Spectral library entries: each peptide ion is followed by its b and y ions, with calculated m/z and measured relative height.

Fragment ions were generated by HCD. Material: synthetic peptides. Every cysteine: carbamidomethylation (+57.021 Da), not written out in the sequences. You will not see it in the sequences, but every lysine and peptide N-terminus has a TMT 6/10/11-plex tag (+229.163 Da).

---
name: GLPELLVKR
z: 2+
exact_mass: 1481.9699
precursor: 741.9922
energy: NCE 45
ions:
  - [175.119, 440, "y1"]
  - [287.192, 999, "b1"]
  - [400.276, 400, "b2"]
  - [497.328, 20, "b3"]
  - [532.377, 70, "y2"]
  - [542.358, 70, "y7²⁺"]
  - [626.371, 260, "b4"]
  - [631.445, 40, "y3"]
  - [739.455, 220, "b5"]
  - [744.529, 50, "y4"]
  - [852.539, 140, "b6"]
  - [857.613, 110, "y5"]
  - [951.608, 70, "b7"]
  - [1083.709, 240, "y7"]
  - [1196.793, 30, "y8"]

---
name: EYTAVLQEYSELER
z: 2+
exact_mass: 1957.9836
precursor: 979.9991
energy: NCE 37
ions:
  - [175.119, 709, "y1"]
  - [304.162, 60, "y2"]
  - [359.213, 899, "b1"]
  - [417.246, 300, "y3"]
  - [522.276, 440, "b2"]
  - [546.288, 50, "y4"]
  - [623.324, 500, "b3"]
  - [633.320, 100, "y5"]
  - [694.361, 889, "b4"]
  - [793.429, 999, "b5"]
  - [796.384, 370, "y6"]
  - [906.513, 509, "b6"]
  - [925.426, 150, "y7"]
  - [1034.572, 210, "b7"]
  - [1053.485, 230, "y8"]
  - [1163.615, 230, "b8"]
  - [1166.569, 420, "y9"]
  - [1265.637, 230, "y10"]
  - [1326.678, 60, "b9"]
  - [1336.674, 260, "y11"]
  - [1413.710, 30, "b10"]
  - [1437.722, 290, "y12"]
  - [1542.753, 40, "b11"]
  - [1600.785, 290, "y13"]
  - [1784.879, 60, "b13"]

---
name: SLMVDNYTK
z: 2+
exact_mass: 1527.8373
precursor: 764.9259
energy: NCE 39
ions:
  - [317.202, 999, "b1"]
  - [376.276, 669, "y1"]
  - [430.286, 979, "b2"]
  - [477.323, 490, "y2"]
  - [561.327, 969, "b3"]
  - [640.387, 250, "y3"]
  - [660.395, 300, "b4"]
  - [754.430, 509, "y4"]
  - [775.422, 709, "b5"]
  - [869.457, 260, "y5"]
  - [889.465, 270, "b6"]
  - [968.525, 150, "y6"]
  - [1052.528, 100, "b7"]
  - [1099.566, 110, "y7"]
  - [1153.576, 40, "b8"]
  - [1212.650, 70, "y8"]

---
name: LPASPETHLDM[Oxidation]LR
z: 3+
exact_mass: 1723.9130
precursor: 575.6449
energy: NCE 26
ions:
  - [175.119, 154, "y1"]
  - [288.203, 77, "y2"]
  - [343.254, 461, "b1"]
  - [400.708, 615, "y6²⁺"]
  - [435.238, 154, "y3"]
  - [451.232, 999, "y7²⁺"]
  - [511.344, 230, "b3"]
  - [531.793, 538, "b8²⁺"]
  - [550.265, 538, "y4"]
  - [564.279, 615, "y9²⁺"]
  - [588.335, 384, "b9²⁺"]
  - [598.376, 999, "b4"]
  - [607.795, 77, "y10²⁺"]
  - [645.848, 307, "b10²⁺"]
  - [663.349, 845, "y5"]
  - [691.840, 461, "y12²⁺"]
  - [719.366, 77, "b11²⁺"]
  - [775.908, 77, "b12²⁺"]
  - [800.408, 538, "y6"]
  - [824.472, 922, "b6"]
  - [901.456, 230, "y7"]
  - [925.519, 538, "b7"]

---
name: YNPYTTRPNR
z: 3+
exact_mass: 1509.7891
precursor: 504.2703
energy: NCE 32
ions:
  - [175.119, 669, "y1"]
  - [193.611, 10, "y3²⁺"]
  - [271.662, 10, "y4²⁺"]
  - [322.185, 30, "y5²⁺"]
  - [372.709, 30, "y6²⁺"]
  - [386.215, 220, "y3"]
  - [393.234, 80, "b1"]
  - [502.767, 90, "y8²⁺"]
  - [507.276, 999, "b2"]
  - [559.789, 120, "y9²⁺"]
  - [563.298, 110, "b7²⁺"]
  - [643.363, 20, "y5"]
  - [668.846, 310, "b9²⁺"]
  - [744.411, 20, "y6"]
  - [767.393, 100, "b4"]
  - [868.440, 40, "b5"]
  - [969.488, 20, "b6"]

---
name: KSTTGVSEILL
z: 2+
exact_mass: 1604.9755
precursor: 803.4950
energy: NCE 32
ions:
  - [245.186, 40, "y2"]
  - [467.292, 30, "b5²⁺"]
  - [516.826, 70, "b6²⁺"]
  - [560.342, 90, "b7²⁺"]
  - [587.428, 10, "b1"]
  - [624.864, 999, "b8²⁺"]
  - [681.406, 599, "b9²⁺"]
  - [737.948, 200, "b10²⁺"]
  - [1032.645, 20, "b6"]
  - [1248.720, 50, "b8"]
  - [1361.804, 20, "b9"]